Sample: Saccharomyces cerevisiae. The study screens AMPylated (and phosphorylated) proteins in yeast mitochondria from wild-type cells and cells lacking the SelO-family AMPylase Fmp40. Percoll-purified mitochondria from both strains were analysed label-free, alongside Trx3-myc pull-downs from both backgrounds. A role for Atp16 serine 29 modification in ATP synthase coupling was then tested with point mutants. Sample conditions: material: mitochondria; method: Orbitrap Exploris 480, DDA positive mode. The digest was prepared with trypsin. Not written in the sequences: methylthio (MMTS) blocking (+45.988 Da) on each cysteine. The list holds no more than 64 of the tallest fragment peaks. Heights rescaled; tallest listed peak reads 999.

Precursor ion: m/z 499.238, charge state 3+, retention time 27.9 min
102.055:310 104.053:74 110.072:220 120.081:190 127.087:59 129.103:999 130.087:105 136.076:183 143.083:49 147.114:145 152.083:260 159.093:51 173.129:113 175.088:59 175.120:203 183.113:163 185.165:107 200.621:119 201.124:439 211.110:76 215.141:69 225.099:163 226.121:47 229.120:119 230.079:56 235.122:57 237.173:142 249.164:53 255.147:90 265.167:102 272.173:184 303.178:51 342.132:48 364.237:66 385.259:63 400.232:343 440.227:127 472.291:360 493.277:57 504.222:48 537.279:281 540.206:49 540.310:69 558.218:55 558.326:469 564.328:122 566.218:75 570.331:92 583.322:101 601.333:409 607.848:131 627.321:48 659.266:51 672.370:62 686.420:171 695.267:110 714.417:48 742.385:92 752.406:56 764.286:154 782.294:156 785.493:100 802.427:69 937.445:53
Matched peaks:
| m/z | ion |
|---|---|
| 175.120 | y1 +R |
| 272.173 | y2 +P |
| 385.259 | y3 +L |
| 472.291 | y4 +S |
| 601.333 | y5 +E |
| 714.417 | y6 +L |
| 225.099 | b2 +SH |
| 566.218 | b5 +PDE |
| 695.267 | b6 +E |
| 782.294 | b7 +S |
| 255.147 | y2-NH3 |
| 583.322 | y5-H2O |
| 764.286 | b7-H2O |
| 342.132 | int(PDE) |
| 102.055 | imm. E |
| 110.072 | imm. H |
Likeliest peptide: SHPDEESLESLPR (confidence 99%)
PTMs: none | Formula: C62H98N18O25 | Calculated monoisotopic mass: 1494.6951 Da | Share of listed intensity explained: 29% | Source protein: Probable serine/threonine-protein kinase KKQ8 (KKQ8, P36004) | Location: 232-244 | Species: Saccharomyces cerevisiae | Measured neutral mass: 1494.692 Da | Residues the ladder does not order: S1-H2, P3-E5